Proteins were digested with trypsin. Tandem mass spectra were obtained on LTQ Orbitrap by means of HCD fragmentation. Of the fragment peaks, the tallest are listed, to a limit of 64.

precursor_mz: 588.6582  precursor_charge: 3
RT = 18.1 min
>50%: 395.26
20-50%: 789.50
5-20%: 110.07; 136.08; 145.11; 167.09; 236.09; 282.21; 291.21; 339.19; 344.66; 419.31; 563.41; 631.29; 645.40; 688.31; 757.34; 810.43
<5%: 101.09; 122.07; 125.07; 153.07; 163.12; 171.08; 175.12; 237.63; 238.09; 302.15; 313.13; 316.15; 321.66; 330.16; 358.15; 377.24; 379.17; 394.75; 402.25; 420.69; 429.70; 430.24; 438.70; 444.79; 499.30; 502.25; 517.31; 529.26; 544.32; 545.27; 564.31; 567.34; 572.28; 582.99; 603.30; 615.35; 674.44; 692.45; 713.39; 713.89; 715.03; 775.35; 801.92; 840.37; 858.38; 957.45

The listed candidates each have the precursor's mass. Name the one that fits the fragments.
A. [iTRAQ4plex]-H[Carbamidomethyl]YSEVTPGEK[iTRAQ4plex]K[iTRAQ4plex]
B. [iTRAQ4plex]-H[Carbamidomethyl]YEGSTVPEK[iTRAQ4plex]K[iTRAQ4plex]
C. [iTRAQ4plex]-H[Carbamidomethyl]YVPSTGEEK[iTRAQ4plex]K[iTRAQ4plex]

Final answer: B, [iTRAQ4plex]-H[Carbamidomethyl]YEGSTVPEK[iTRAQ4plex]K[iTRAQ4plex]. b and y ions matched in the spectrum: 7 for A, 17 for B and 7 for C.

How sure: 0.90
Ions assigned: y1 (291.21), y2 (563.41), y2^2 (282.21), y3 (692.45), y4 (789.50), y4^2 (395.26), y5^2 (444.79), y8^2 (567.34), y10^2 (713.39), b1 (339.19), b2 (502.25), b3 (631.29), b3^2 (316.15), b4 (688.31), b4^2 (344.66), b5 (775.35), b6^2 (438.70), y3-18 (674.44), b5-18 (757.34), b5-18^2 (379.17), b6-18 (858.38), b6-18^2 (429.70), b7-18 (957.45), a3 (603.30), internal EK[iTRAQ4plex] (402.25), internal PEK[iTRAQ4plex] (499.30), imm H (110.07), imm Y (136.08), cleaved tag (145.11), y10^2 isotope (713.89)